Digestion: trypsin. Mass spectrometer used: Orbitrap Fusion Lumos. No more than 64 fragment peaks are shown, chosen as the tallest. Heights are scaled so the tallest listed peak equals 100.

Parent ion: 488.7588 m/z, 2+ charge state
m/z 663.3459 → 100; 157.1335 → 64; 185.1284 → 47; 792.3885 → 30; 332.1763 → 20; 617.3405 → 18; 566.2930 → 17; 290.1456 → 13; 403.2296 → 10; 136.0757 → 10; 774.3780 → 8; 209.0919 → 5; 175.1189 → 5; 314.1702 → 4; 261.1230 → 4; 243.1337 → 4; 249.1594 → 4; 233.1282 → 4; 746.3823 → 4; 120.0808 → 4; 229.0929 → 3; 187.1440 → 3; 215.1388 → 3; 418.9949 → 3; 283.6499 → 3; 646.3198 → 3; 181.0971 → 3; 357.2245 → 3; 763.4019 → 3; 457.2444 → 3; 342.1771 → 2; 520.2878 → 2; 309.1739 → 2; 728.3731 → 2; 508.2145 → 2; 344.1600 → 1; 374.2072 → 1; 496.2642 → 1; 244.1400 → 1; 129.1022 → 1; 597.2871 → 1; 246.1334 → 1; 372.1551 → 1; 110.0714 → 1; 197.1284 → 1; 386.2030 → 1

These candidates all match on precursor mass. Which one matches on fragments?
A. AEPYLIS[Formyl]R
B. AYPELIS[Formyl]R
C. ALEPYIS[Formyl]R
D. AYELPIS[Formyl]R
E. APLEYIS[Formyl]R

It is C, ALEPYIS[Formyl]R.

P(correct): 90%
What each peak is: 136.0757 -> Imm-Y, 157.1335 -> a2, 175.1189 -> y1, 185.1284 -> b2, 215.1388 -> internal LE-CO, 233.1282 -> internal PY-CO, 243.1337 -> internal LE, 261.1230 -> internal PY, 283.6499 -> y4++, 290.1456 -> y2, 314.1702 -> b3, 332.1763 -> y5++, 374.2072 -> internal PYI, 386.2030 -> y3-NH3, 403.2296 -> y3, 566.2930 -> y4, 646.3198 -> y5-NH3, 663.3459 -> y5, 774.3780 -> y6-H2O, 792.3885 -> y6